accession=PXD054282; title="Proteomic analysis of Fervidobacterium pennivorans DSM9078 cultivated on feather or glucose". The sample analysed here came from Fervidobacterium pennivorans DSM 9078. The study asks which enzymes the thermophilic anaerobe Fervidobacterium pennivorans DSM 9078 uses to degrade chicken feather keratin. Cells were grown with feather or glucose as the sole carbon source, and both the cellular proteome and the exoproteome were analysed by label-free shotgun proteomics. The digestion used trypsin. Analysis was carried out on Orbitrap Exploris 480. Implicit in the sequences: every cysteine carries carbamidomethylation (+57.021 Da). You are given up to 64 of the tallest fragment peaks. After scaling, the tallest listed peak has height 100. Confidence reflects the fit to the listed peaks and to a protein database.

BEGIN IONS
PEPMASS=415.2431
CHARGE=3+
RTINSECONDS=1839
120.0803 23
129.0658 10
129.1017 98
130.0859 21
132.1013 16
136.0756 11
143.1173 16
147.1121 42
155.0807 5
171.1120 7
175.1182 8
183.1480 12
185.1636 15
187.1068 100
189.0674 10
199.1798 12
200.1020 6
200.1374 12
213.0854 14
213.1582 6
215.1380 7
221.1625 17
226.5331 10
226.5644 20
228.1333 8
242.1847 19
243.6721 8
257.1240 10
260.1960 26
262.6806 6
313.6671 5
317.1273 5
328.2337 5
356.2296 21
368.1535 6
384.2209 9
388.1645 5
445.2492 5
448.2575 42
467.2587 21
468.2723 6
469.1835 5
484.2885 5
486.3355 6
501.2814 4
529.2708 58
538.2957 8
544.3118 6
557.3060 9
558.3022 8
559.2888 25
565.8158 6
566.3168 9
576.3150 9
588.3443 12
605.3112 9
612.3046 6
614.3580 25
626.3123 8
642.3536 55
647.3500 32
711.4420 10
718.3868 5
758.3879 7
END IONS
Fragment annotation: {"129.1017": "y(1)-H2O+", "130.0859": "y(1)-NH3+", "147.1121": "y(1)+", "242.1847": "b(2)+", "257.1240": "int(AQG)", "260.1960": "y(2)+", "317.1273": "int(QGM)", "328.2337": "a(3)+", "356.2296": "b(3)+", "388.1645": "int(AQGM)", "448.2575": "y(4)+", "484.2885": "int(KNLQ)", "557.3060": "y(10)-NH3++", "559.2888": "y(5)-NH3+", "565.8158": "y(10)++", "576.3150": "y(5)+", "647.3500": "y(6)+", "758.3879": "y(7)-NH3+"}
Sequence: LKNLQAQGMLK, probability 99%
Modified residues: none
Formula: C54H98N16O15S
Mass error: -3.5 ppm
Explained intensity: 37%
Cleavages seen: 8 of 10
Protein match: Adenosylhomocysteinase (Ferpe_0375, H9UAH2)
Species: Fervidobacterium pennivorans